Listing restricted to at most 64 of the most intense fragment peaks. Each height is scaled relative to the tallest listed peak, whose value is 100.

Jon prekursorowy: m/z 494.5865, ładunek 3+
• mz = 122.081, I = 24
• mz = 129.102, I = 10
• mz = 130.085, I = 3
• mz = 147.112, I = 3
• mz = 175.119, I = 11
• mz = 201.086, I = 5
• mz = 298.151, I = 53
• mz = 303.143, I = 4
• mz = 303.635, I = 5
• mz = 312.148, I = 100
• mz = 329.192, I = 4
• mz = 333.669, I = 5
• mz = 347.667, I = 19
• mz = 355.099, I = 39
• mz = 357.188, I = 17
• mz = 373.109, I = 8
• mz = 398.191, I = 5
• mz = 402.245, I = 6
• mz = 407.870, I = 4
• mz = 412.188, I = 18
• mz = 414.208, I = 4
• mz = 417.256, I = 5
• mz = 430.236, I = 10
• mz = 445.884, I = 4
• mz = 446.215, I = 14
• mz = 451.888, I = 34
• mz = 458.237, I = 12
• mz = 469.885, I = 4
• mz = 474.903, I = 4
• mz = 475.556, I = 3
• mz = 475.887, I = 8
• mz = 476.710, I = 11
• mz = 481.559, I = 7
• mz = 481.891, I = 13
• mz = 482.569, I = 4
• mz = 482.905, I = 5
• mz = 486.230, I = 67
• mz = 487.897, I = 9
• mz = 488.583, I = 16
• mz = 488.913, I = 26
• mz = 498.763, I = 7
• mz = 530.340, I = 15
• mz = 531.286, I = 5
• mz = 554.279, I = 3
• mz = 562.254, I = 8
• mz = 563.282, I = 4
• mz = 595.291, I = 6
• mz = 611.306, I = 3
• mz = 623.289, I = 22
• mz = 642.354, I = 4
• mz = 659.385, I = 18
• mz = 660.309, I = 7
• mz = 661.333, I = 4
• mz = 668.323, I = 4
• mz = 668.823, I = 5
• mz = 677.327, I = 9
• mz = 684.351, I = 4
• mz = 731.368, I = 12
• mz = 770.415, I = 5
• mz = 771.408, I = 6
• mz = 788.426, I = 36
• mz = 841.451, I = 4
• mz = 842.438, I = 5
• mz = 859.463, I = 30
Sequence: RAEEHAEELRNK (99%)
Modified residues: none
Elemental formula: C60H100N22O22
Monoisotopic mass: 1480.7383 Da
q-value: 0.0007
Source protein: B box and SPRY domain-containing protein (Bspry, Q80YW5)
Species: Mus musculus
Observed mass: 1480.738 Da
Annotated peaks:
• mz = 122.081, I = 24, label = none
• mz = 129.102, I = 10, label = y1-H2O
• mz = 130.085, I = 3, label = y1-NH3
• mz = 147.112, I = 3, label = y1
• mz = 175.119, I = 11, label = none
• mz = 201.086, I = 5, label = int AE
• mz = 298.151, I = 53, label = none
• mz = 303.143, I = 4, label = b5-H2O++
• mz = 303.635, I = 5, label = b5-NH3++
• mz = 312.148, I = 100, label = b5++
• mz = 329.192, I = 4, label = a3
• mz = 333.669, I = 5, label = none
• mz = 347.667, I = 19, label = b6++
• mz = 355.099, I = 39, label = none
• mz = 357.188, I = 17, label = b3
• mz = 373.109, I = 8, label = none
• mz = 398.191, I = 5, label = none
• mz = 402.245, I = 6, label = none
• mz = 407.870, I = 4, label = none
• mz = 412.188, I = 18, label = b7++
• mz = 414.208, I = 4, label = none
• mz = 417.256, I = 5, label = y3
• mz = 430.236, I = 10, label = y7++
• mz = 445.884, I = 4, label = none
• mz = 446.215, I = 14, label = none
• mz = 451.888, I = 34, label = none
• mz = 458.237, I = 12, label = a4
• mz = 469.885, I = 4, label = none
• mz = 474.903, I = 4, label = none
• mz = 475.556, I = 3, label = none
• mz = 475.887, I = 8, label = none
• mz = 476.710, I = 11, label = b8++
• mz = 481.559, I = 7, label = none
• mz = 481.891, I = 13, label = none
• mz = 482.569, I = 4, label = none
• mz = 482.905, I = 5, label = none
• mz = 486.230, I = 67, label = b4
• mz = 487.897, I = 9, label = none
• mz = 488.583, I = 16, label = parent-H2O+++
• mz = 488.913, I = 26, label = parent-NH3+++
• mz = 498.763, I = 7, label = y8++
• mz = 530.340, I = 15, label = y4
• mz = 531.286, I = 5, label = none
• mz = 554.279, I = 3, label = y9-H2O++
• mz = 562.254, I = 8, label = none
• mz = 563.282, I = 4, label = y9++
• mz = 595.291, I = 6, label = a5
• mz = 611.306, I = 3, label = b10++
• mz = 623.289, I = 22, label = b5
• mz = 642.354, I = 4, label = y5-NH3
• mz = 659.385, I = 18, label = y5
• mz = 660.309, I = 7, label = none
• mz = 661.333, I = 4, label = none
• mz = 668.323, I = 4, label = b11++
• mz = 668.823, I = 5, label = b11++ 13C
• mz = 677.327, I = 9, label = none
• mz = 684.351, I = 4, label = none
• mz = 731.368, I = 12, label = none
• mz = 770.415, I = 5, label = y6-H2O
• mz = 771.408, I = 6, label = none
• mz = 788.426, I = 36, label = y6
• mz = 841.451, I = 4, label = y7-H2O
• mz = 842.438, I = 5, label = y7-NH3
• mz = 859.463, I = 30, label = y7

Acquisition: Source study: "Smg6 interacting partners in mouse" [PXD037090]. Taxon: Mus musculus. The study asks how the NMD endonuclease SMG6 acts in male germ cells and whether it links to the chromatoid body and the piRNA pathway. Testis lysates from adult mice were immunoprecipitated with anti-SMG6, anti-SMG7 or rabbit IgG control, and the bound proteins were identified by mass spectrometry. Conditions of this sample: material: testis lysate; treatment: control immunoprecipitation with rabbit IgG. Peptides were produced with trypsin as the protease. Tandem mass spectra were obtained on LTQ Orbitrap Elite by means of HCD fragmentation.